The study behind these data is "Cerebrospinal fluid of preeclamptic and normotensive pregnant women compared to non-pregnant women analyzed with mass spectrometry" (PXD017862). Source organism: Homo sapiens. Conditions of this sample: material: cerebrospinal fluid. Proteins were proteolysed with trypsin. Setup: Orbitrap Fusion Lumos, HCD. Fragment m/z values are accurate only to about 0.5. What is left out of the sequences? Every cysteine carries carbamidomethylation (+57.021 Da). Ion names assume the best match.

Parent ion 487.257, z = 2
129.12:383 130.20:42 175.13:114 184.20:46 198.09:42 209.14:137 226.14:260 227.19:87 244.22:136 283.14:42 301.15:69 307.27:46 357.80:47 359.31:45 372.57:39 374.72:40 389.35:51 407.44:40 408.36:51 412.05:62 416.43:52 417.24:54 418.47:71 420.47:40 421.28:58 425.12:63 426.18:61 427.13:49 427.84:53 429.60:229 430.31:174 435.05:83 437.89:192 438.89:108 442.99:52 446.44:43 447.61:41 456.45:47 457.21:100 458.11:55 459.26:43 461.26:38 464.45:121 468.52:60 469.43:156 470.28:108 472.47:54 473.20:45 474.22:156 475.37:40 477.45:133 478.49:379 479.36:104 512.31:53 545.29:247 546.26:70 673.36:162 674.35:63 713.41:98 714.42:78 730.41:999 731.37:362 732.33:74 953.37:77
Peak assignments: y7 at 730.41, parent-H2O++ at 478.49, y7 iso1 at 731.37, b2-H2O at 226.14, y5 at 545.29, y6 at 673.36, y4 at 474.22, b2 at 244.22, y1 at 175.13, y4-NH3 at 457.21, y7-NH3 at 713.41, y5 iso1 at 546.26, b3 at 301.15, y6 iso1 at 674.35, y3 at 417.24, b3-H2O at 283.14, y4 iso1 at 475.37
Proposed sequence: DKGQAGLQ[Deamidated]R (0.95)
Molecular formula: C39H68N14O15 | Monoisotopic mass: 972.4989 Da | Intensity explained: 47% | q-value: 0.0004